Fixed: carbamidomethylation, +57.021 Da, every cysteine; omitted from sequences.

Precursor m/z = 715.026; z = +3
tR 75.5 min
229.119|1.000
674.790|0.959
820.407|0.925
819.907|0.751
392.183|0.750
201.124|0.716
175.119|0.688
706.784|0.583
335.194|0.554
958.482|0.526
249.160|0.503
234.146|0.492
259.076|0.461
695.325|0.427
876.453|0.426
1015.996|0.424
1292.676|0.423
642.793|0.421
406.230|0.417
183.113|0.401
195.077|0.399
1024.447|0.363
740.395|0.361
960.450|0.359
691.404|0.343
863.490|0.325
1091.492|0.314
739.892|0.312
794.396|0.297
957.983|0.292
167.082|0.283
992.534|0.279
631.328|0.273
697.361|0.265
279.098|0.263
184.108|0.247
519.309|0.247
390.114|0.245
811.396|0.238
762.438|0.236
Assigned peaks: 201.124 (a(2)), 229.119 (b(2)), 234.146 (y(2)), 279.098 (int(DY)), 335.194 (y(3)), 392.183 (b(3)), 406.230 (y(4)), 691.404 (y(7)), 739.892 (y(15)^2), 740.395 (y(15)^2+i), 762.438 (y(8)), 811.396 (y(16)-NH3^2), 819.907 (y(16)^2), 820.407 (y(16)^2+i), 863.490 (y(9)), 876.453 (y(17)^2), 957.983 (y(18)^2), 958.482 (y(18)^2+i), 992.534 (y(10)), 1292.676 (y(13))
Best match: LDYLCSVGDKETATALATSK
Confidence in the match: confident
Theoretical neutral mass: 2142.0515 Da; Explained intensity: 54%; Bond coverage: 12 of 19; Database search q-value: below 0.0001; Taxon: Bombyx mori; Neutral mass: 2142.056 Da; Order not fixed by the main ion series: L1-D2, S6-V7, G8-K10, T14-L16, S19-K20

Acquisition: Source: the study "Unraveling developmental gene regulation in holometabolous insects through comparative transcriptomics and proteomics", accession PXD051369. Sampled organism(s): Bombyx mori. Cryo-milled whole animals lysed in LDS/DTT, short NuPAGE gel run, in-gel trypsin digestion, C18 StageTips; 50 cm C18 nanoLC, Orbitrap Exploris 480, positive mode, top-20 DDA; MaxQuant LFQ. Conditions of this sample: material: whole animal; time: pupa, day 3 post-pupation; stage: pupa. Proteolysis was carried out with trypsin. These are HCD spectra acquired on Orbitrap Exploris 480.